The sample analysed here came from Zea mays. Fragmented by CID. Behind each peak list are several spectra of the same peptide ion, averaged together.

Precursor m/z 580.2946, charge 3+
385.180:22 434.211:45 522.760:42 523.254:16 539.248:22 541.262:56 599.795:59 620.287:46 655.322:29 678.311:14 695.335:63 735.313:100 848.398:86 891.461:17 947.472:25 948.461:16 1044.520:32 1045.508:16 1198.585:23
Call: GVQGAQPGPVLDWMQR - good, 90%
PTMs: none; Theoretical neutral mass: 1737.8621 Da; Intensity explained: 93%
Fragment ions: internal QGAQ at 385.180, y3 at 434.211, y8^2 at 522.760, b6-H2O at 523.254, b6 at 541.262, y10^2 at 599.795, y4 at 620.287, b8-NH3 at 678.311, b8 at 695.335, y5 at 735.313, y6 at 848.398, b10 at 891.461, y7 at 947.472, y7 13C at 948.461, y8 at 1044.520, y8 13C at 1045.508, y10 at 1198.585